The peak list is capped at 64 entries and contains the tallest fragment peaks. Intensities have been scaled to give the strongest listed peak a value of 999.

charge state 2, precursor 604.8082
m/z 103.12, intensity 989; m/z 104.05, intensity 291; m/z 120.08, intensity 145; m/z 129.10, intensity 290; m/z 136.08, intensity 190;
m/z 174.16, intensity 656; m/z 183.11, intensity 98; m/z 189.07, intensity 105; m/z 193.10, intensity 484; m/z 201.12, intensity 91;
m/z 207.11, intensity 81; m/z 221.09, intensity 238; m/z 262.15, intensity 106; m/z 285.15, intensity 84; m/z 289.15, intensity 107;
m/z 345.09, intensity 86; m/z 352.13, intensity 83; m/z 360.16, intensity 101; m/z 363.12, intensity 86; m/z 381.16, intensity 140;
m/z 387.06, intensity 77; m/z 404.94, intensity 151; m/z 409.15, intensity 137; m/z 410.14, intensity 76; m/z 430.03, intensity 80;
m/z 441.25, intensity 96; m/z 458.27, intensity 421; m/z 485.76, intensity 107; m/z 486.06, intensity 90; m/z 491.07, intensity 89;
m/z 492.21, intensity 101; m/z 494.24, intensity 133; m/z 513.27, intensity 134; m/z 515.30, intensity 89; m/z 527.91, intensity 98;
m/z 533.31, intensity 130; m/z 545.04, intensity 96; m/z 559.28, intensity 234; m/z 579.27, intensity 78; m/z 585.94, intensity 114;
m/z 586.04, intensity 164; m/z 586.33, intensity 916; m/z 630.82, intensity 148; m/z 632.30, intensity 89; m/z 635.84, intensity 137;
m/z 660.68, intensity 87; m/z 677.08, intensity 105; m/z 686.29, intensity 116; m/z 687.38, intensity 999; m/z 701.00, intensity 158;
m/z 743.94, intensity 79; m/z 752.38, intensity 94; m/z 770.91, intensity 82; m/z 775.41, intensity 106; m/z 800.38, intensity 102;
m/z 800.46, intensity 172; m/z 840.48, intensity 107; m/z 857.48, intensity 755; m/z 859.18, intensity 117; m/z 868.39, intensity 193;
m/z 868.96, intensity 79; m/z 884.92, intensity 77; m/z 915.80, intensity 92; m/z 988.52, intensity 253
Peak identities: 458.27 [y4]; 586.33 [y6 +GA]; 687.38 [y7 +T]; 800.46 [y8 +L]; 857.48 [y9 +G]; 988.52 [y10 +M]; 221.09 [b2 +GY]; 352.13 [b3 +M]; 409.15 [b4 +G]; 441.25 [y4-NH3]; 485.76 [y10-H2O++]; 193.10 [a2]; 381.16 [a4]; 189.07 [int MG]; 104.05 [immonium M]; 136.08 [immonium Y]
Hits: {"GYMGLTGAP[Oxidation]GLR": "70%"}
Measured neutral mass: 1207.602 Da

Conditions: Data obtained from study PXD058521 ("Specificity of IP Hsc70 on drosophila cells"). Biological source: Drosophila melanogaster. Experimental condition: material: cells. Proteins were subjected to digestion with trypsin. Measured on Q Exactive HF (HCD).